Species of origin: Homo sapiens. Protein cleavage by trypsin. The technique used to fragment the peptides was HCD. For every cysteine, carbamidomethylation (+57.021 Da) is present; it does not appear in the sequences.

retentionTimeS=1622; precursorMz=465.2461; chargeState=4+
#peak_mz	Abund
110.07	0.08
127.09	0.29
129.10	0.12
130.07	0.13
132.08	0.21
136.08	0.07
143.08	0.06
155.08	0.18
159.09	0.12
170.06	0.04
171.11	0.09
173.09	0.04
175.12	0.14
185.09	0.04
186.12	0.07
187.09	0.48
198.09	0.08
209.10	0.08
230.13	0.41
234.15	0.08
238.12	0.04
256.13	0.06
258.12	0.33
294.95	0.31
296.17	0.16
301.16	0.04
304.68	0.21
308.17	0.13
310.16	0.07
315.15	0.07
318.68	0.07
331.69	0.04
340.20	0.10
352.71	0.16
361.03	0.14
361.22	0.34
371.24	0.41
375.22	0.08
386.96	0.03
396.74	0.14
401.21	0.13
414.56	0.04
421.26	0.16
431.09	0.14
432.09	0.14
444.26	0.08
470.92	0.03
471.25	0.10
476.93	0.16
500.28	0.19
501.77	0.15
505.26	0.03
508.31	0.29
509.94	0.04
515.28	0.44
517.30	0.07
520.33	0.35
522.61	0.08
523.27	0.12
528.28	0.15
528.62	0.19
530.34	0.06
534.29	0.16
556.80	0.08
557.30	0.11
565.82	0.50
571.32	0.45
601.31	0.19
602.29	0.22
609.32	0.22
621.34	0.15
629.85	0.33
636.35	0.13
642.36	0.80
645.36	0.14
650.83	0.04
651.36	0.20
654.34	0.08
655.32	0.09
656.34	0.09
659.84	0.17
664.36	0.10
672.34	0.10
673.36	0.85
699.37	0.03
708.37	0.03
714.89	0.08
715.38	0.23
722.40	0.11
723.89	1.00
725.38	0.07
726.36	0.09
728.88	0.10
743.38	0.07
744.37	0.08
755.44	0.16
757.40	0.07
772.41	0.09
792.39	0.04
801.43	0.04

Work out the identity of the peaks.
530.34  y4
508.31  y8++
565.82  y9++
629.85  y10++
673.36  y11++
723.89  y12++
772.41  y13++
515.28  y13+++
534.29  y14+++
258.12  b2
315.15  b3
129.10  y1-H2O
557.30  y9-NH3++
621.34  y10-NH3++
664.36  y11-H2O++
714.89  y12-H2O++
715.38  y12-NH3++
230.13  a2
238.12  int GPT-H2O
256.13  int GPT
159.09  imm. W

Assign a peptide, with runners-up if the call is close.
- AWGPTSQDTIRN[Deamidated]QVRK (very likely, 95%)
Probably mixed in: HKEQLLAAEPVR [z=3] - y1 175.12, y3 371.24, y5 571.32, b5 636.35, y6 642.36, y7 755.44